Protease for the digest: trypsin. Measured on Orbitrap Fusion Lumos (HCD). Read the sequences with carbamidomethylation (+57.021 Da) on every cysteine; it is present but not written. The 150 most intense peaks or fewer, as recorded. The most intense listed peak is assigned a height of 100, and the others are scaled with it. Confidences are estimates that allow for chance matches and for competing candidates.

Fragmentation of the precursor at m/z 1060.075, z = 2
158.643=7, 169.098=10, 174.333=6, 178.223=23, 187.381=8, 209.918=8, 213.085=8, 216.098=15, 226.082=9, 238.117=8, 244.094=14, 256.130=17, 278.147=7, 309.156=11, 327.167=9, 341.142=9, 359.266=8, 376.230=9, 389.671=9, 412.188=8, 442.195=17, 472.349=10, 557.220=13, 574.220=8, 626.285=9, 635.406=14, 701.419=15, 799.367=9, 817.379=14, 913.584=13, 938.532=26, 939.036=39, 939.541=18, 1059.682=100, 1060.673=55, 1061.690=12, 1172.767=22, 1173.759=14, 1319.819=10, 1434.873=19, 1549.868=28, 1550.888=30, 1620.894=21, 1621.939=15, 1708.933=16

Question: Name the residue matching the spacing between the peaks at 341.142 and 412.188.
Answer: Observed 71.046, residue mass 71.037, matched to alanine (A).

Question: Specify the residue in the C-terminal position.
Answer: Lysine, written K.

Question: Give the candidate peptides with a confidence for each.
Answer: NEPASADDFLPTLIYIVLK, probability 99%

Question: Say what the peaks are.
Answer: y3 (359.266) | y4 (472.349) | y5 (635.406) | y10 (1172.767) | y11 (1319.819) | y12 (1434.873) | y13 (1549.868) | y14 (1620.894) | y17²⁺ (938.532) | b2 (244.094) | b3 (341.142) | b4 (412.188) | b2-H2O (226.082) | a2 (216.098) | internal PAS-H2O (238.117) | internal PAS (256.130) | internal PASA (327.167) | internal PASAD (442.195) | internal PASADD (557.220) | internal PTLIYI (701.419) | y17²⁺ isotope (939.036) | y17²⁺ 2nd isotope (939.541)